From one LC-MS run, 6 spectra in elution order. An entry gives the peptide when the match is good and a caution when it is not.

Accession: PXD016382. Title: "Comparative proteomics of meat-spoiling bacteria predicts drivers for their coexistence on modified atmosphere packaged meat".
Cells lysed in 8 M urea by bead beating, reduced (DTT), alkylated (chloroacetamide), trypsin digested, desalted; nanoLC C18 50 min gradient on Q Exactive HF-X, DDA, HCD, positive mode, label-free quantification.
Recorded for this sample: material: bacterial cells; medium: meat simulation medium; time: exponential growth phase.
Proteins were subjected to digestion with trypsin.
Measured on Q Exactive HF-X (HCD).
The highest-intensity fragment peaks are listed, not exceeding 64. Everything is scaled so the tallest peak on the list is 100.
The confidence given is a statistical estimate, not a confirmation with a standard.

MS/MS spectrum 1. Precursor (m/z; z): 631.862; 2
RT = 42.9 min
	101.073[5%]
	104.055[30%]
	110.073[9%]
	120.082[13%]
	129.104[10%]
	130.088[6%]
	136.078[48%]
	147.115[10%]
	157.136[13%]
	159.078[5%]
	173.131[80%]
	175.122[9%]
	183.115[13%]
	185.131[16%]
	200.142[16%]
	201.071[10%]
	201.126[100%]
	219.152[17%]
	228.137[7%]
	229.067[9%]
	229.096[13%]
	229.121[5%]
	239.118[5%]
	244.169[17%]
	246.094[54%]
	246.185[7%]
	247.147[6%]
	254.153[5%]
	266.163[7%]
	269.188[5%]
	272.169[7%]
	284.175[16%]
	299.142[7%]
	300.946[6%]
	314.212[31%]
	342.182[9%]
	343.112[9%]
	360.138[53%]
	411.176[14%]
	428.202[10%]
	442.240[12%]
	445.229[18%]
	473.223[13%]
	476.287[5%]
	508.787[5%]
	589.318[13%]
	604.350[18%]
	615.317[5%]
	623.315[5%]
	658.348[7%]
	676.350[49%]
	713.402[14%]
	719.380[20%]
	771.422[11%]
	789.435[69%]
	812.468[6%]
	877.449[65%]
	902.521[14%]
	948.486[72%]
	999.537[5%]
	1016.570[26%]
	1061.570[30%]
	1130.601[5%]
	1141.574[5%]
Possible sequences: {"SIIASAN[+0.9840]QSLTR as its M+1 isotope": 0.90}
Elemental formula: C52H92N16O20
Backbone bonds with an ion: 7 of 11
Annotation:
	101.073[5%] "imm Q"
	104.055[30%] "?"
	110.073[9%] "?"
	120.082[13%] "?"
	129.104[10%] "?"
	130.088[6%] "?"
	136.078[48%] "?"
	147.115[10%] "?"
	157.136[13%] "?"
	159.078[5%] "?"
	173.131[80%] "a2"
	175.122[9%] "y1"
	183.115[13%] "b2-H2O"
	185.131[16%] "?"
	200.142[16%] "?"
	201.071[10%] "?"
	201.126[100%] "b2"
	219.152[17%] "?"
	228.137[7%] "?"
	229.067[9%] "?"
	229.096[13%] "?"
	229.121[5%] "?"
	239.118[5%] "?"
	244.169[17%] "?"
	246.094[54%] "?"
	246.185[7%] "?"
	247.147[6%] "?"
	254.153[5%] "?"
	266.163[7%] "?"
	269.188[5%] "?"
	272.169[7%] "?"
	284.175[16%] "?"
	299.142[7%] "?"
	300.946[6%] "?"
	314.212[31%] "b3"
	342.182[9%] "?"
	343.112[9%] "?"
	360.138[53%] "?"
	411.176[14%] "?"
	428.202[10%] "?"
	442.240[12%] "?"
	445.229[18%] "?"
	473.223[13%] "?"
	476.287[5%] "y4"
	508.787[5%] "?"
	589.318[13%] "?"
	604.350[18%] "y5"
	615.317[5%] "?"
	623.315[5%] "?"
	658.348[7%] "b7"
	676.350[49%] "?"
	713.402[14%] "?"
	719.380[20%] "y6"
	771.422[11%] "?"
	789.435[69%] "?"
	812.468[6%] "?"
	877.449[65%] "y8"
	902.521[14%] "?"
	948.486[72%] "y9"
	999.537[5%] "?"
	1016.570[26%] "?"
	1061.570[30%] "y10"
	1130.601[5%] "?"
	1141.574[5%] "?"

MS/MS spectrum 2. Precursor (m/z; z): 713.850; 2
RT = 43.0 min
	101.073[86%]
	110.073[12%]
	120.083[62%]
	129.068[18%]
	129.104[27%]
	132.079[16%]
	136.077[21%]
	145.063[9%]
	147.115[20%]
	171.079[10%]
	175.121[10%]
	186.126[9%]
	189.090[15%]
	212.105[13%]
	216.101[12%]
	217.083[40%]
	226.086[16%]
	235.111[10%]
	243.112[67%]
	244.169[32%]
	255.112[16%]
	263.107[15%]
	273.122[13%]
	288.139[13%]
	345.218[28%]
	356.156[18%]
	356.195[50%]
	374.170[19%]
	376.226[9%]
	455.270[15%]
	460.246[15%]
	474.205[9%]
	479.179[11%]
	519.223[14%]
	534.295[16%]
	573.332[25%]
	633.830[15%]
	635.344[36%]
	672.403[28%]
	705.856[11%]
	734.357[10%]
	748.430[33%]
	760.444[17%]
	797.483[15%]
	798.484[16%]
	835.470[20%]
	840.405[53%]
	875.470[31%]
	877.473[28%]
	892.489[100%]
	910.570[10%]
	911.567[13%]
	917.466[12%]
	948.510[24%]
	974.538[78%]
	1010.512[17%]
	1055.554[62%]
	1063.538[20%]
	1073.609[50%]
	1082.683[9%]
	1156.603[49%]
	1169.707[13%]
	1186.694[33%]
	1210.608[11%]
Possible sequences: {"TDFDAELTSAGTAK": 0.75, "another sequence or form": 0.25}
Annotation:
	101.073[86%] "?"
	110.073[12%] "?"
	120.083[62%] "imm F"
	129.068[18%] "?"
	129.104[27%] "y1-H2O"
	132.079[16%] "?"
	136.077[21%] "?"
	145.063[9%] "?"
	147.115[20%] "y1"
	171.079[10%] "?"
	175.121[10%] "?"
	186.126[9%] "?"
	189.090[15%] "a2"
	212.105[13%] "?"
	216.101[12%] "int. SAG"
	217.083[40%] "b2"
	226.086[16%] "?"
	235.111[10%] "?"
	243.112[67%] "?"
	244.169[32%] "?"
	255.112[16%] "?"
	263.107[15%] "?"
	273.122[13%] "?"
	288.139[13%] "?"
	345.218[28%] "?"
	356.156[18%] "?"
	356.195[50%] "?"
	374.170[19%] "?"
	376.226[9%] "y4"
	455.270[15%] "?"
	460.246[15%] "?"
	474.205[9%] "?"
	479.179[11%] "b4"
	519.223[14%] "?"
	534.295[16%] "y6"
	573.332[25%] "?"
	633.830[15%] "?"
	635.344[36%] "y7"
	672.403[28%] "?"
	705.856[11%] "?"
	734.357[10%] "?"
	748.430[33%] "y8"
	760.444[17%] "?"
	797.483[15%] "?"
	798.484[16%] "?"
	835.470[20%] "?"
	840.405[53%] "?"
	875.470[31%] "?"
	877.473[28%] "y9"
	892.489[100%] "?"
	910.570[10%] "?"
	911.567[13%] "?"
	917.466[12%] "?"
	948.510[24%] "y10"
	974.538[78%] "?"
	1010.512[17%] "?"
	1055.554[62%] "?"
	1063.538[20%] "y11"
	1073.609[50%] "?"
	1082.683[9%] "?"
	1156.603[49%] "?"
	1169.707[13%] "?"
	1186.694[33%] "?"
	1210.608[11%] "y12"

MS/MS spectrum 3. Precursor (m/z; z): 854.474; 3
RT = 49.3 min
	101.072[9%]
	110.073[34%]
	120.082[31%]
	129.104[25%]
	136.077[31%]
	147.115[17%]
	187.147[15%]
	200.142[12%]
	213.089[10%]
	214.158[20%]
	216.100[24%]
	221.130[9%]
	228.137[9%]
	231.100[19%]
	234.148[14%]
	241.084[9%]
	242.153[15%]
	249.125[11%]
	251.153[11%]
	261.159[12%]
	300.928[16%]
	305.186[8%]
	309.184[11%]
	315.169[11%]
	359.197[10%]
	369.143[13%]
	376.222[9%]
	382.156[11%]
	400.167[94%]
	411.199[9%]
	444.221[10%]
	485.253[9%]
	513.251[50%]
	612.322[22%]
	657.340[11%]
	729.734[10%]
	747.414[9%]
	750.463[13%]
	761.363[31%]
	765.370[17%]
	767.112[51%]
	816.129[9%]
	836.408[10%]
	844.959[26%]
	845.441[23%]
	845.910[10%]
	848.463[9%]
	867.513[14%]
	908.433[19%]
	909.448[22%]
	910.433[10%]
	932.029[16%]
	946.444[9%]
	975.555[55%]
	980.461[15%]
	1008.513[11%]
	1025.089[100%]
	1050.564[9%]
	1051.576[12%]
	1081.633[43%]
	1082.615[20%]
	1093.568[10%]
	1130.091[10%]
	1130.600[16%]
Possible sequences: unassigned

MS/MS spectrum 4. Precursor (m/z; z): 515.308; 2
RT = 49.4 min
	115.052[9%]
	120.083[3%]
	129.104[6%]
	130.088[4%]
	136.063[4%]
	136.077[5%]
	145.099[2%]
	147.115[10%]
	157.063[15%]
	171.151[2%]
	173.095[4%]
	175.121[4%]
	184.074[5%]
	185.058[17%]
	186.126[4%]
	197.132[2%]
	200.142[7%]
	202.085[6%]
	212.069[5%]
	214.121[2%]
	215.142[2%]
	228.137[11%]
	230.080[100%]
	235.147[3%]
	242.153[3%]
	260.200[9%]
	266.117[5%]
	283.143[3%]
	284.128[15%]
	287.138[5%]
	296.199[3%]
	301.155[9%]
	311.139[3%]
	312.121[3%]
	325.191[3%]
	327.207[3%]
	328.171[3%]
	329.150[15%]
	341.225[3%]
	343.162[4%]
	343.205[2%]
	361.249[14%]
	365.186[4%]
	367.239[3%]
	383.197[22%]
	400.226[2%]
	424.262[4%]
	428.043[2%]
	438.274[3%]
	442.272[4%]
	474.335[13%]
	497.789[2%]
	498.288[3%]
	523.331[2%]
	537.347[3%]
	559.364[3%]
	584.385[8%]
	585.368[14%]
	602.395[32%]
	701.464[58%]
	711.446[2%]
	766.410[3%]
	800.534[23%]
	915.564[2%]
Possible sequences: {"NN[+0.9840]VVQLTLK": 0.85, "N[+0.9840]NVVQLTLK": 0.15}
Same sequence; the site is what is uncertain.
Elemental formula: C45H80N12O15
Backbone bonds with an ion: 8 of 8
Annotation, assuming the first:
	115.052[9%] "?"
	120.083[3%] "?"
	129.104[6%] "y1-H2O"
	130.088[4%] "y1-NH3"
	136.063[4%] "?"
	136.077[5%] "?"
	145.099[2%] "?"
	147.115[10%] "y1"
	157.063[15%] "?"
	171.151[2%] "?"
	173.095[4%] "?"
	175.121[4%] "?"
	184.074[5%] "?"
	185.058[17%] "?"
	186.126[4%] "?"
	197.132[2%] "int. LT-H2O"
	200.142[7%] "int. VQ-CO"
	202.085[6%] "a2"
	212.069[5%] "b2-H2O"
	214.121[2%] "?"
	215.142[2%] "int. LT"
	228.137[11%] "int. VQ"
	230.080[100%] "b2"
	235.147[3%] "?"
	242.153[3%] "int. QL"
	260.200[9%] "y2"
	266.117[5%] "?"
	283.143[3%] "?"
	284.128[15%] "?"
	287.138[5%] "?"
	296.199[3%] "?"
	301.155[9%] "a3"
	311.139[3%] "b3-H2O"
	312.121[3%] "b3-NH3"
	325.191[3%] "int. QLT-H2O"
	327.207[3%] "int. VVQ"
	328.171[3%] "?"
	329.150[15%] "b3"
	341.225[3%] "int. VQL"
	343.162[4%] "?"
	343.205[2%] "int. QLT"
	361.249[14%] "y3"
	365.186[4%] "?"
	367.239[3%] "?"
	383.197[22%] "?"
	400.226[2%] "?"
	424.262[4%] "?"
	428.043[2%] "?"
	438.274[3%] "?"
	442.272[4%] "int. VQLT"
	474.335[13%] "y4"
	497.789[2%] "?"
	498.288[3%] "?"
	523.331[2%] "?"
	537.347[3%] "?"
	559.364[3%] "?"
	584.385[8%] "y5-H2O"
	585.368[14%] "y5-NH3"
	602.395[32%] "y5"
	701.464[58%] "y6"
	711.446[2%] "?"
	766.410[3%] "?"
	800.534[23%] "y7"
	915.564[2%] "y8"

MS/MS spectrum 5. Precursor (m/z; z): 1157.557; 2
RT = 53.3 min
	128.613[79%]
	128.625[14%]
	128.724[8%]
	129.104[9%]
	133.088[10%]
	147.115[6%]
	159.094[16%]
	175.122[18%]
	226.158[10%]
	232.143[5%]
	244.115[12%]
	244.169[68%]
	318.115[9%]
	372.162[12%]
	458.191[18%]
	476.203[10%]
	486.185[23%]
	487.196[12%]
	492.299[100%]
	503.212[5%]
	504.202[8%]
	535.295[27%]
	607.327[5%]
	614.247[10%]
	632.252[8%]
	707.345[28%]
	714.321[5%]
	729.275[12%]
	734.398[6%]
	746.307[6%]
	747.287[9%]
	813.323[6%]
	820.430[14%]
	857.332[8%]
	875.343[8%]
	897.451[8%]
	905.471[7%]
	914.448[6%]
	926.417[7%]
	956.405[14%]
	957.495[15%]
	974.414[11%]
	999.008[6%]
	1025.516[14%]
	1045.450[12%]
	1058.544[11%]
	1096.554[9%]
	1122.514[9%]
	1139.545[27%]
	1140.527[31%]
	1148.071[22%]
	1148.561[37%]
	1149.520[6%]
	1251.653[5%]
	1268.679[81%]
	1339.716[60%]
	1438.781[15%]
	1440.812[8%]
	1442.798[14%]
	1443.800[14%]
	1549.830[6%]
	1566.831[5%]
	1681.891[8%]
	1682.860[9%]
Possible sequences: {"EMGWQDQVAPLTHIGDYQPK as its M+1 isotope": 0.90}
Elemental formula: C103H153N27O32S
Backbone bonds with an ion: 14 of 19
Annotation:
	128.613[79%] "?"
	128.625[14%] "?"
	128.724[8%] "?"
	129.104[9%] "y1-H2O"
	133.088[10%] "?"
	147.115[6%] "y1"
	159.094[16%] "imm W"
	175.122[18%] "?"
	226.158[10%] "y2-H2O"
	232.143[5%] "?"
	244.115[12%] "?"
	244.169[68%] "y2"
	318.115[9%] "b3"
	372.162[12%] "?"
	458.191[18%] "?"
	476.203[10%] "a4"
	486.185[23%] "b4-H2O"
	487.196[12%] "int. GWQD"
	492.299[100%] "?"
	503.212[5%] "int. MGWQ"
	504.202[8%] "b4"
	535.295[27%] "y4"
	607.327[5%] "?"
	614.247[10%] "b5-H2O"
	632.252[8%] "b5"
	707.345[28%] "y6"
	714.321[5%] "?"
	729.275[12%] "b6-H2O"
	734.398[6%] "?"
	746.307[6%] "?"
	747.287[9%] "b6"
	813.323[6%] "?"
	820.430[14%] "y7"
	857.332[8%] "b7-H2O"
	875.343[8%] "b7"
	897.451[8%] "?"
	905.471[7%] "y16²⁺"
	914.448[6%] "?"
	926.417[7%] "?"
	956.405[14%] "b8-H2O"
	957.495[15%] "y8"
	974.414[11%] "b8"
	999.008[6%] "?"
	1025.516[14%] "?"
	1045.450[12%] "b9"
	1058.544[11%] "y9"
	1096.554[9%] "?"
	1122.514[9%] "?"
	1139.545[27%] "?"
	1140.527[31%] "?"
	1148.071[22%] "precursor-H2O²⁺"
	1148.561[37%] "precursor-NH3²⁺"
	1149.520[6%] "?"
	1251.653[5%] "y11-NH3"
	1268.679[81%] "y11"
	1339.716[60%] "y12"
	1438.781[15%] "y13"
	1440.812[8%] "?"
	1442.798[14%] "?"
	1443.800[14%] "?"
	1549.830[6%] "y14-NH3"
	1566.831[5%] "y14"
	1681.891[8%] "y15"
	1682.860[9%] "?"

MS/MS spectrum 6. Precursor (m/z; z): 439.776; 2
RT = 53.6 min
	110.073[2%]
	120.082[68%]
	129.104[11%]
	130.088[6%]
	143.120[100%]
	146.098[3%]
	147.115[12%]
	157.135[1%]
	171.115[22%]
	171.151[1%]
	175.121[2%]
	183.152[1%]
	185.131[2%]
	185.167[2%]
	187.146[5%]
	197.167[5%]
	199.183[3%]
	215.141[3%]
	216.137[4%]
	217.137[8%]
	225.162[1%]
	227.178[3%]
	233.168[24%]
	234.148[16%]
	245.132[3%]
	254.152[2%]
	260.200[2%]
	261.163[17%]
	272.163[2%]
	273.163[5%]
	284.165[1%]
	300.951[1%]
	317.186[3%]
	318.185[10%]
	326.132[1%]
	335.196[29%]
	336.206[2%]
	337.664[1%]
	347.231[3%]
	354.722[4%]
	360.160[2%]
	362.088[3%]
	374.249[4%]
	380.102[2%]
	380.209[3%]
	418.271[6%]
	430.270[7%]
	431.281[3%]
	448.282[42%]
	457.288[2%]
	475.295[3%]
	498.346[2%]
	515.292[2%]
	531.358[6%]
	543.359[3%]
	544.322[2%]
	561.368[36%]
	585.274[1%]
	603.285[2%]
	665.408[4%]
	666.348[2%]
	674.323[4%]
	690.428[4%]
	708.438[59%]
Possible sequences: {"GLFLLTSK": 0.99}
Elemental formula: C42H71N9O11
Backbone bonds with an ion: 6 of 7
Annotation:
	110.073[2%] "?"
	120.082[68%] "imm F"
	129.104[11%] "y1-H2O"
	130.088[6%] "y1-NH3"
	143.120[100%] "a2"
	146.098[3%] "?"
	147.115[12%] "y1"
	157.135[1%] "?"
	171.115[22%] "b2"
	171.151[1%] "?"
	175.121[2%] "?"
	183.152[1%] "?"
	185.131[2%] "?"
	185.167[2%] "?"
	187.146[5%] "int. LT-CO"
	197.167[5%] "?"
	199.183[3%] "int. LL-CO"
	215.141[3%] "int. LT"
	216.137[4%] "y2-H2O"
	217.137[8%] "?"
	225.162[1%] "?"
	227.178[3%] "int. LL"
	233.168[24%] "int. LF-CO"
	234.148[16%] "y2"
	245.132[3%] "?"
	254.152[2%] "?"
	260.200[2%] "?"
	261.163[17%] "int. LF"
	272.163[2%] "?"
	273.163[5%] "?"
	284.165[1%] "?"
	300.951[1%] "?"
	317.186[3%] "y3-H2O"
	318.185[10%] "b3"
	326.132[1%] "?"
	335.196[29%] "y3"
	336.206[2%] "?"
	337.664[1%] "?"
	347.231[3%] "?"
	354.722[4%] "y6²⁺"
	360.160[2%] "?"
	362.088[3%] "?"
	374.249[4%] "int. LFL"
	380.102[2%] "?"
	380.209[3%] "?"
	418.271[6%] "?"
	430.270[7%] "y4-H2O"
	431.281[3%] "?"
	448.282[42%] "y4"
	457.288[2%] "?"
	475.295[3%] "int. FLLT"
	498.346[2%] "?"
	515.292[2%] "?"
	531.358[6%] "?"
	543.359[3%] "y5-H2O"
	544.322[2%] "?"
	561.368[36%] "y5"
	585.274[1%] "?"
	603.285[2%] "?"
	665.408[4%] "?"
	666.348[2%] "?"
	674.323[4%] "?"
	690.428[4%] "y6-H2O"
	708.438[59%] "y6"